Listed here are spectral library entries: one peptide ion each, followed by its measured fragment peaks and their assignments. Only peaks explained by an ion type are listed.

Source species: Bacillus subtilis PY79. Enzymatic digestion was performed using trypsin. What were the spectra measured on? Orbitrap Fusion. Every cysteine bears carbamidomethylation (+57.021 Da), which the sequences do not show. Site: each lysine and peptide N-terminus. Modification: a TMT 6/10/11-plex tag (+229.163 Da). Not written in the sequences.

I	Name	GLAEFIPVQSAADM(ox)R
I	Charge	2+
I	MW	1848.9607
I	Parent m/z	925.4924
       MZ    Height     label
 101.0711       368 Q immonium
 120.0811      1307 F immonium
 175.1195      1923        y1
 230.1708      9516 intact tag
 258.1569      7714  y2-CH4SO
 259.1974       487        a1
 287.1927      2183        b1
 322.1552      1415        y2
 325.1881      1263 internal-PVQ
 372.2821      2262        a2
 373.1827       384  y3-CH4SO
 400.2770      2782        b2
 412.2203       454 internal-PVQS
 443.3195       508        a3
 471.3141      2562        b3
 483.2565       323 internal-PVQSA
 515.2599       424  y5-CH4SO
 572.3629      1799        a4
 600.3572      8630        b4
 602.2921       398  y6-CH4SO
 719.4311      3326        a5
 747.4261     10000        b5
 832.5140      1962        a6
 860.5100      7000        b6
 893.4907      4249 prec-CH4SO++
1039.5555      1166 y10-CH4SO
1056.6329       732        b8
1186.6230      1475 y11-CH4SO
1315.6655       810 y12-CH4SO
1386.7096       847 y13-CH4SO
Reliability: 0.99